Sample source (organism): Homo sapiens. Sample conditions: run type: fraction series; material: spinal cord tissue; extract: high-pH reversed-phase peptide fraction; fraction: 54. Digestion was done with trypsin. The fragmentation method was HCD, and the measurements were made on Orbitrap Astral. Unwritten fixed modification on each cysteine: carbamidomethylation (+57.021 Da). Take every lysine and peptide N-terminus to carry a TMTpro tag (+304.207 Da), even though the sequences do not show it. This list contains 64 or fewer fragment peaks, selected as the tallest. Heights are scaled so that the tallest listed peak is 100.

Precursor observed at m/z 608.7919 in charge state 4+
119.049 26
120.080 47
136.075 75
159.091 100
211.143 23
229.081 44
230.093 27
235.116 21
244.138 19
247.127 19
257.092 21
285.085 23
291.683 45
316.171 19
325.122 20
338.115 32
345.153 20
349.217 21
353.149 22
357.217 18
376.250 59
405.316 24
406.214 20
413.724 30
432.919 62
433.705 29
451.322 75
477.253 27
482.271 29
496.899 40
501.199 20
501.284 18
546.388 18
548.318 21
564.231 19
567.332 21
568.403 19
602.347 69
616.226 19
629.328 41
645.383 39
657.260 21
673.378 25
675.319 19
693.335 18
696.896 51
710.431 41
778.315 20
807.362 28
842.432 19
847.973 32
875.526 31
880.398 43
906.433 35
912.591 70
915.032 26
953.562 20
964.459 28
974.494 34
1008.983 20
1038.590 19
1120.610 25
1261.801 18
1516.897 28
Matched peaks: 693.335 = y5, 807.362 = y6 +N, 906.433 = y7 +V, 880.398 = y14++, 376.250 = b1 +A, 602.347 = b3 +PE, 673.378 = b4 +A, 974.494 = b6 +WD, 629.328 = y5-CH4SO, 675.319 = y5-H2O, 842.432 = y7-CH4SO, 120.080 = imm(F), 136.075 = imm(Y), 159.091 = imm(W)
Peptide: APEAWDYGQGFVNEEM(ox)IR
Probability correct: 0.90
PTMs: oxidation on M16 | Formula: C102[13C]7H159N25[15N]2O34S | Theoretical neutral mass: 2431.1439 Da | Mass error: -2.2 ppm | Bonds covered: 7 of 17 | Protein: NADH-cytochrome b5 reductase 3 (CYB5R3, P00387) | Organism: Homo sapiens | Neutral mass: 2431.138 Da